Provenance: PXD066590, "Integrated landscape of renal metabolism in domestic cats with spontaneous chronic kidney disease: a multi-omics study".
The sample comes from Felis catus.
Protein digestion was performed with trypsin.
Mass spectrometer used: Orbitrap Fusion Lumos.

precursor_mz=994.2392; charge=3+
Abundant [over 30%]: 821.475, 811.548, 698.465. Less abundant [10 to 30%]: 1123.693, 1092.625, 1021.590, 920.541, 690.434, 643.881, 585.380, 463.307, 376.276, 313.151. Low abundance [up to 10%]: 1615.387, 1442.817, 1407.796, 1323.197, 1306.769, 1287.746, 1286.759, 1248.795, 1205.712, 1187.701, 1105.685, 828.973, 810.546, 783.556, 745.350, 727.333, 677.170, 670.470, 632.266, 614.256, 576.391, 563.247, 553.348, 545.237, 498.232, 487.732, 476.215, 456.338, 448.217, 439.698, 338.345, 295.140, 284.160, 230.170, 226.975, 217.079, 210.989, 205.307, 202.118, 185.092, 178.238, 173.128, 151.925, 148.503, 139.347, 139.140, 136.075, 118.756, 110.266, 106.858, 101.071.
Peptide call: [+229.1629]-LLEIIPSQYSSLTTIATVMNLSK[+229.1629]
Match probability: 0.99
Mods: a TMT 6/10/11-plex tag on the N-terminus and a TMT 6/10/11-plex tag on K23 | Elemental formula: C129[13C]8H232N28[15N]2O40S | Monoisotopic mass: 2979.6972 Da | Precursor mass error: -0.5 ppm | Share of listed intensity explained: 80% | Cleavages seen: 17 of 22 | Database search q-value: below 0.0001 | Measured neutral mass: 2979.696 Da | Stretches of unproven order: L1-L2, P6-Q8, S10-L12
Fragment assignments: 101.071 imm Q | 136.075 imm Y | 185.092 internal-PS | 230.170 whole tag | 295.140 internal-PSQ-H2O | 313.151 internal-PSQ | 376.276 y1 | 456.338 b2 | 463.307 y2 | 476.215 internal-PSQY | 563.247 internal-PSQYS | 576.391 y3 | 585.380 b3 | 670.470 a4 | 690.434 y4 | 698.465 b4 | 783.556 a5 | 811.548 b5 | 821.475 y5 | 920.541 y6 | 1021.590 y7 | 1092.625 y8 | 1105.685 b8-H2O | 1123.693 b8 | 1187.701 y9-H2O | 1205.712 y9 | 1286.759 b9 | 1306.769 y10 | 1407.796 y11 | 1442.817 b11-H2O